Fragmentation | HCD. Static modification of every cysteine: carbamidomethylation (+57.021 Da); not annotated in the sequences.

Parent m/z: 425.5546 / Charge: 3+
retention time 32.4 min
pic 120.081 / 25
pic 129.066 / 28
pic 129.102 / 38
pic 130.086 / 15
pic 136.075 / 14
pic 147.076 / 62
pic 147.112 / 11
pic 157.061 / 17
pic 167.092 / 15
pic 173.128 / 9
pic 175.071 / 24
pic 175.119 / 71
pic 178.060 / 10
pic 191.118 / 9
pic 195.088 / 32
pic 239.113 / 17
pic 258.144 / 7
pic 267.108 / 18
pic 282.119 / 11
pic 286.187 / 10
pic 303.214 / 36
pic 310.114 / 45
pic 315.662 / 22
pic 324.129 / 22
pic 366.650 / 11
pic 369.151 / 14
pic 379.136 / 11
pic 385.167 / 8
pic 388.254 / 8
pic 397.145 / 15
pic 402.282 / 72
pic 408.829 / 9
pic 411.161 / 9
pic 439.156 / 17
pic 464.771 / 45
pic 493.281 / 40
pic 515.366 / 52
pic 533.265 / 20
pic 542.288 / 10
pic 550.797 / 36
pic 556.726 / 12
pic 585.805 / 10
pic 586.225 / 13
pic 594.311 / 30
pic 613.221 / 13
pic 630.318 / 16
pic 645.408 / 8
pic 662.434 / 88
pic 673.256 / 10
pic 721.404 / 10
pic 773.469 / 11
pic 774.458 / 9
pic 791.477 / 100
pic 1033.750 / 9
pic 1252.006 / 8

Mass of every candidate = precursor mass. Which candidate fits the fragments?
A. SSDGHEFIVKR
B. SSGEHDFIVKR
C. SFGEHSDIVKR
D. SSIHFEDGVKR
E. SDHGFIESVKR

Candidate A, SSDGHEFIVKR. The number of matched b and y ions is 12 for A, 9 for B, 5 for C, 6 for D and 5 for E.

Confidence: 99%
Peaks accounted for: y1+ at 175.119 | y2+ at 303.214 | y3+ at 402.282 | y4+ at 515.366 | y5+ at 662.434 | y6+ at 791.477 | y7++ at 464.771 | y8++ at 493.281 | y9++ at 550.797 | y10++ at 594.311 | b2+ at 175.071 | b6+ at 613.221 | y2-NH3+ at 286.187 | y5-NH3+ at 645.408 | y6-H2O+ at 773.469 | y9-NH3++ at 542.288 | b2-H2O+ at 157.061 | a2+ at 147.076 | int GH-CO at 167.092 | int GH at 195.088 | int HE-CO at 239.113 | int HE at 267.108 | int DGH at 310.114 | int GHE at 324.129 | int SDGH at 397.145 | int DGHE at 439.156 | imm(F) at 120.081